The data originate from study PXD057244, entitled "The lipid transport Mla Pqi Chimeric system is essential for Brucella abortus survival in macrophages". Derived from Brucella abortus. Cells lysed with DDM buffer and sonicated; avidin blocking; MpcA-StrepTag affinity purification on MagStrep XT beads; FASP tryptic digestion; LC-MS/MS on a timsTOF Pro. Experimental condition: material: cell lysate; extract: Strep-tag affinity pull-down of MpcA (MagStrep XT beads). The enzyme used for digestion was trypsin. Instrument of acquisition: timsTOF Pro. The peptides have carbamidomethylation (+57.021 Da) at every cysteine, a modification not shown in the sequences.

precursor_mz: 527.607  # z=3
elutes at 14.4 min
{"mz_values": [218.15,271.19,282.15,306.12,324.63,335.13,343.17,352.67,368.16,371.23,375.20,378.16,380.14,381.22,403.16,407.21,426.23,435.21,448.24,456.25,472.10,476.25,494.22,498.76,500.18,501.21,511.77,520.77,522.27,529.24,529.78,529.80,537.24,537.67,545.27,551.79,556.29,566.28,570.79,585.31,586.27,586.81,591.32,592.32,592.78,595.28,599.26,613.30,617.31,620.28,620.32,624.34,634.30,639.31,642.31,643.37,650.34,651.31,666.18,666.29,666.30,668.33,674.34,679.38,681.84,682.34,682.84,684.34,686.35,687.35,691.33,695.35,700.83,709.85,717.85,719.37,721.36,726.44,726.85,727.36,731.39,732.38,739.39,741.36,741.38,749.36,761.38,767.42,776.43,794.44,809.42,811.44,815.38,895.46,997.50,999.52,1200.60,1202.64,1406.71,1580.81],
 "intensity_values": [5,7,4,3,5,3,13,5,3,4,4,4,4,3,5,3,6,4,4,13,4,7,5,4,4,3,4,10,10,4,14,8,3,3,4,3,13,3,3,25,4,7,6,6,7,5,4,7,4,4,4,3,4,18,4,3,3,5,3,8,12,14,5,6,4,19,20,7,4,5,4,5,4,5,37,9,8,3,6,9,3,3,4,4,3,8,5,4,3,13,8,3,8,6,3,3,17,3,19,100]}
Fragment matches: 218.15 y_2 +AK | 381.22 y_3 +Y | 679.38 y_6 +ARA | 895.46 y_8 +ES | 448.24 y_8(2+) | 498.76 y_9(2+) +T | 343.17 b_3 +RAD | 456.25 b_4 +L | 585.31 b_5 +E | 686.35 b_6 +T | 815.38 b_7 +E | 1200.60 b_11 | 682.34 b_12(2+) +Y | 717.85 b_13(2+) +A | 591.32 y_5-17 | 375.20 y_7-17(2+) | 1406.71 y_13-18 | 668.33 b_6-18 | 1580.81 prec | 682.84 b_12(2+) iso1
Best hit: RADLETESARAYAK
How sure: 99%
Modified residues: none; Calculated monoisotopic mass: 1579.7954 Da; Bonds covered: 9 of 13; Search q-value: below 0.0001; Organism: Brucella abortus; Stretches of unproven order: R1-D3, A9-A11